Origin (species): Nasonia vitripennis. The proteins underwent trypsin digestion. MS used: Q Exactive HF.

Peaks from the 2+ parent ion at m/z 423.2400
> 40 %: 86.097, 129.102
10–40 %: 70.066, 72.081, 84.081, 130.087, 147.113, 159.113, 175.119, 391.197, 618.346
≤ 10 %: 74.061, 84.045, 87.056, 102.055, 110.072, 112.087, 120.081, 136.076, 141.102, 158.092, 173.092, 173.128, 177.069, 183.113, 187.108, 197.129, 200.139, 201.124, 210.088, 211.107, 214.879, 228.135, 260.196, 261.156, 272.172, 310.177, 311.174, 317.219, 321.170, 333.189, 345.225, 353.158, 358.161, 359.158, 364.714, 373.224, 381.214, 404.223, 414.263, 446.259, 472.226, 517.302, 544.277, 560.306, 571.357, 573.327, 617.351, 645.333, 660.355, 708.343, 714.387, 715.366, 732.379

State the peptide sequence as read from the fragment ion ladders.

At charge 2+, a precursor m/z of 423.2400 gives a neutral mass of 844.465 Da.

y-ion series, C-terminus onward, starting at 19.018 (water plus a proton):
y1 147.113: +128.095 = K
y2 260.196: +113.083 = L/I
y3 317.219: +57.023 = G
y4 446.259: +129.040 = E
y5 517.302: +71.043 = A
y6 618.346: +101.044 = T
Step from the final y ion to the whole peptide (MH+): 227.13 = a gap, perhaps A + R, or L/I + N, or Q + V

What the steps support is [gap 227.13]TAEGLK; they leave the rest open. Any L could be I.

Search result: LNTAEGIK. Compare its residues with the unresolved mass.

The gap of 227.13 is LN, calculated 227.127.
Total: 844.465 Da calculated, 844.465 Da from the precursor.

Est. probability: 99%
Labelled peaks:
74.061: immonium T
84.045: immonium E-18
84.081: immonium K-17
86.097: immonium L/I
87.056: immonium N
102.055: immonium E
129.102: y_1-18
130.087: y_1-17
147.113: y_1
200.139: a_2
211.107: b_2-17
228.135: b_2
260.196: y_2
311.174: b_3-18
317.219: y_3
359.158: TAEG internal
446.259: y_4
517.302: y_5
618.346: y_6
715.366: y_7-17